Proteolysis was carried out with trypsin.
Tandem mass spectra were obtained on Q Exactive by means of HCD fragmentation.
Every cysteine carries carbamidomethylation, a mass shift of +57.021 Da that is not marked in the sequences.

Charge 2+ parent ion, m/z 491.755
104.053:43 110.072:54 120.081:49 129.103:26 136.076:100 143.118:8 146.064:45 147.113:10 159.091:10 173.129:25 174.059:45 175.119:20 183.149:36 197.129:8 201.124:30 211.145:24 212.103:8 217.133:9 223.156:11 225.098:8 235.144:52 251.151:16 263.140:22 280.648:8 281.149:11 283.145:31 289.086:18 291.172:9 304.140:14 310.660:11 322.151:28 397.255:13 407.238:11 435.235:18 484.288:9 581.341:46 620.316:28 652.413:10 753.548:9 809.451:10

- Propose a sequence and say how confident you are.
  (+42.01)-MDLPSHIK - 99%

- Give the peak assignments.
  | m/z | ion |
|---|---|
| 104.053 | M immonium |
| 110.072 | H immonium |
| 129.103 | y1-H2O |
| 146.064 | a1 |
| 147.113 | y1 |
| 174.059 | b1 |
| 289.086 | b2 |
| 291.172 | y5^2 |
| 304.140 | int. PSH-H2O |
| 322.151 | int. PSH |
| 397.255 | y3 |
| 435.235 | int. LPSH |
| 484.288 | y4 |
| 581.341 | y5 |
| 809.451 | y7 |

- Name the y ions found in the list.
  y1, y3, y4, y5 and y7.